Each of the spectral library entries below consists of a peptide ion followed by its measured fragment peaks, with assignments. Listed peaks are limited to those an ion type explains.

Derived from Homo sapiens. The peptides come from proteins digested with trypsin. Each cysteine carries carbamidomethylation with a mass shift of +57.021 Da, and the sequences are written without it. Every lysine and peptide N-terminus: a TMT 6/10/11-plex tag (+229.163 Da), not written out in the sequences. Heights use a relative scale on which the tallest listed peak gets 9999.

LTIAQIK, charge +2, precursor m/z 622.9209
200.103 | 367 (AQ internal); 230.170 | 9999 (intact tag); 315.259 | 2315 (a1)
343.253 | 3554 (b1); 376.276 | 4567 (y1); 426.293 | 555 (b2-H2O)
444.301 | 3308 (b2); 489.361 | 1759 (y2); 529.390 | 1097 (a3)
539.374 | 354 (b3-H2O); 557.383 | 1907 (b3); 617.419 | 1859 (y3)
628.422 | 2373 (b4); 688.460 | 2693 (y4); 728.487 | 467 (a5)
756.487 | 3181 (b5); 801.538 | 1252 (y5); 869.562 | 698 (b6)
902.581 | 2439 (y6)
Chance of being right: 99%

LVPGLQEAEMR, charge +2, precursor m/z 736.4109
101.071 | 377 (imm(Q)); 112.087 | 289 (imm(R-NH3)); 155.081 | 469 (PG internal)
158.092 | 664 (y1-NH3); 175.119 | 2417 (y1); 201.088 | 262 (EA internal)
230.170 | 8134 (intact tag); 242.150 | 245 (LQ internal); 258.109 | 409 (QE internal)
289.133 | 430 (y2-NH3); 306.159 | 3596 (y2); 315.259 | 4179 (a1)
343.254 | 9999 (b1); 396.225 | 940 (PGLQ internal); 414.327 | 2123 (a2)
442.323 | 5849 (b2); 506.238 | 1394 (y4); 525.267 | 853 (PGLQE internal)
596.396 | 885 (b4); 635.282 | 262 (y5); 681.489 | 307 (a5)
709.481 | 1387 (b5); 933.451 | 894 (y8); 1013.480 | 473 (y9-NH3)
1030.499 | 7934 (y9); 1129.562 | 1827 (y10)
Chance of being right: 99%